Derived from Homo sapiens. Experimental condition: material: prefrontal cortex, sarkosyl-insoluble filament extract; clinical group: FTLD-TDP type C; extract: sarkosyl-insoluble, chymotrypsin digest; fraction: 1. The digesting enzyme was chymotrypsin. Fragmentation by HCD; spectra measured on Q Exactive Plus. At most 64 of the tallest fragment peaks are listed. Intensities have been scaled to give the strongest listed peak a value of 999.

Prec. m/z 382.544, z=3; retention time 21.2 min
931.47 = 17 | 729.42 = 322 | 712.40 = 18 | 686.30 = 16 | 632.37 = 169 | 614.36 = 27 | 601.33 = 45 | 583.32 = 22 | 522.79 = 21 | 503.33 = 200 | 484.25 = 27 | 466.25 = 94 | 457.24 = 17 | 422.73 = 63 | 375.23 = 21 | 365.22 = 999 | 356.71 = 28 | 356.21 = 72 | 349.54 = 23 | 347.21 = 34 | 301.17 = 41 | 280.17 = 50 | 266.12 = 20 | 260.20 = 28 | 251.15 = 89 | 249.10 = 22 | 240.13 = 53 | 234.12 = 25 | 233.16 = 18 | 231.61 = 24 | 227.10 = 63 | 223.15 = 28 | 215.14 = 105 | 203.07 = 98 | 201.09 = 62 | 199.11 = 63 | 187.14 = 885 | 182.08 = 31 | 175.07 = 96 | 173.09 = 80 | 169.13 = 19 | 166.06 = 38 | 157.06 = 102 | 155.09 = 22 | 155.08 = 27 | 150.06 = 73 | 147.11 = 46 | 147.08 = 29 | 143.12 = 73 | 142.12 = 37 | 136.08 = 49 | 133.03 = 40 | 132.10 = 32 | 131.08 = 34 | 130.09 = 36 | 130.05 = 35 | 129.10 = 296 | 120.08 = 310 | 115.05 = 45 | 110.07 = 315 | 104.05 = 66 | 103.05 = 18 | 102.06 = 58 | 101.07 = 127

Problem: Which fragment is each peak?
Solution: 102.06 imm(E), 129.10 y1-H2O+, 130.09 y1-NH3+, 147.11 y1+, 175.07 int SD-CO, 187.14 a2+, 199.11 int PE-CO, 203.07 int SD, 215.14 b2+, 227.10 int PE, 356.21 y6-H2O++, 356.71 y6-NH3++, 365.22 y6++, 422.73 y7++, 457.24 y8-H2O++, 466.25 y8++, 484.25 int PETR, 503.33 y4+, 522.79 y9++, 583.32 int PETRV, 614.36 y5-H2O+, 632.37 y5+, 712.40 y6-NH3+, 729.42 y6+

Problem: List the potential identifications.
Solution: TLSDPETRVK, 0.99

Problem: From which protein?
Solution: WD repeat-containing protein 1 (WDR1, O75083), residues 560 to 569.

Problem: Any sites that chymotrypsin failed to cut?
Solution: Missed after L2; count 1.

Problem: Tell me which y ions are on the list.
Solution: y1, y4, y5, y6, y7, y8 and y9.

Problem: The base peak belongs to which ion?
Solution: It is y6++ at m/z 365.22: the last 6 residues (PETRVK), charge 2+.